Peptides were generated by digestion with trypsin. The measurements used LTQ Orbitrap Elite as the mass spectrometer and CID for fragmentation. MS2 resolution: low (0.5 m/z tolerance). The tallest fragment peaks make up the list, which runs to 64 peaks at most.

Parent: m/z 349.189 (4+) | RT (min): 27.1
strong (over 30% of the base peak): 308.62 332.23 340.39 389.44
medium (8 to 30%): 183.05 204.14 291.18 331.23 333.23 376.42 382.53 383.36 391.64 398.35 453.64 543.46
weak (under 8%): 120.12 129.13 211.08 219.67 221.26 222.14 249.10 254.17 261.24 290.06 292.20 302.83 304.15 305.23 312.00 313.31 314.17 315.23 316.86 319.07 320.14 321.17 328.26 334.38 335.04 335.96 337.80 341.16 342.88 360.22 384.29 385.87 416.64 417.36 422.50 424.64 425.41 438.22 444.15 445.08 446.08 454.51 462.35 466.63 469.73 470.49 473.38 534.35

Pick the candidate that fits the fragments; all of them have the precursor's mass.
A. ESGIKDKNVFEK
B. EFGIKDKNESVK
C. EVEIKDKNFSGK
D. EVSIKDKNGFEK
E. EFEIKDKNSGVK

Answer C: EVEIKDKNFSGK. Match counts for b and y ions: 7 for A, 9 for B, 12 for C, 5 for D and 10 for E.

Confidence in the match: firm, 99%
Peak assignments: 204.14 y2, 291.18 y3, 438.22 y4, 398.35 y7^2+, 308.62 y8^3+, 543.46 b9-H2O^2+, 340.39 y6^2+ or y9-H2O^3+, 389.44 y10^3+ or y7-H2O^2+